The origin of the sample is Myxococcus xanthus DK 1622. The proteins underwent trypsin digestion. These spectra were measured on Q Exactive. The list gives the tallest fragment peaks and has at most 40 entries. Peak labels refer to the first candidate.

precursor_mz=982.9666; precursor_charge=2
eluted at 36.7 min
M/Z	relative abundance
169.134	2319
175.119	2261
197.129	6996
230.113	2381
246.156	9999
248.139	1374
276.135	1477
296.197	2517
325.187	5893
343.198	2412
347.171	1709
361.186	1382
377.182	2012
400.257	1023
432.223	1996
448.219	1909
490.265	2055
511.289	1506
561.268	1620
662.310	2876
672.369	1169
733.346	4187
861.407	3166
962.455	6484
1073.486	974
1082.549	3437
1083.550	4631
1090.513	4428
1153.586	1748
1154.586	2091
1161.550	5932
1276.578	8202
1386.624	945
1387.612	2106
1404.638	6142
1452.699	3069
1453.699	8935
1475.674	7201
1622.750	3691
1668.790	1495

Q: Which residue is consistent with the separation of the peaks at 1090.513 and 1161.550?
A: For a gap of 71.037, the match is alanine (A), with residue mass 71.037.

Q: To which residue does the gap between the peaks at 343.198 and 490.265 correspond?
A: gap=147.067; residue=phenylalanine (F); residue mass=147.068

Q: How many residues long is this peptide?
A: A total of 18 residues.

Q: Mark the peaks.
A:
175.119,y1
197.129,b2-H2O
230.113,int(TQ)
246.156,y2
248.139,int(QF-CO)
276.135,int(QF)
325.187,b3-H2O
343.198,b3
347.171,int(QFA)
361.186,y3
377.182,int(TQF)
432.223,y4
448.219,int(TQFA)
490.265,b4
561.268,y5
662.310,y6
733.346,y7
861.407,y8
962.455,y9
1073.486,y10-NH3
1090.513,y10
1161.550,y11
1276.578,y12
1386.624,y13-H2O
1387.612,y13-NH3
1404.638,y13
1475.674,y14
1622.750,y15

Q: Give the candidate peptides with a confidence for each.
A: ITQFAQDAQTQATEADAR, probability 99%

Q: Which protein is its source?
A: Adventurous-gliding motility protein Z (aglZ, Q1D823), residues 1153 to 1170.

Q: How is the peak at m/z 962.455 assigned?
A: Identity of m/z 962.455: y9 - the last 9 residues (TQATEADAR), charge 1+.

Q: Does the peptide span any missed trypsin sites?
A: No missed cleavages.